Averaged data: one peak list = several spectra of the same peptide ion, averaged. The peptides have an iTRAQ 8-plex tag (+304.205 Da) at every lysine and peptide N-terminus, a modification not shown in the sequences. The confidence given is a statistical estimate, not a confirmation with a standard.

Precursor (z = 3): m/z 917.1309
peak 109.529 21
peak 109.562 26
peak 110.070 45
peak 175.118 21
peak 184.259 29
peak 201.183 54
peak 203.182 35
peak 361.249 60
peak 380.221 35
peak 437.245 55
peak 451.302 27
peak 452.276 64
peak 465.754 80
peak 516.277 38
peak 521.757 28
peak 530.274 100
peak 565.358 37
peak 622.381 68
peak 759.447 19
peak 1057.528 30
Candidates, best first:
#1 FLGHNGEINTIQGNLNWM[Oxidation]QSR | moderate, 65%
#2 FLGHNGEINTIQGNLNW[Oxidation]MQSR | very weak, 25%
From protein: Ferredoxin-dependent glutamate synthase 1, chloroplastic/mitochondrial (GLU1, Q9ZNZ7)
Residues: 333-353
Explained peaks (best match): {"175.12": "y1", "452.28": "b1", "565.36": "b2", "622.38": "b3", "759.45": "b4", "380.22": "b4++", "437.25": "b5++", "465.75": "b6++", "530.27": "b7++", "521.76": "b7-NH3++", "110.07": "imm H"}

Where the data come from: Derived from Arabidopsis thaliana. Ions fragmented via HCD.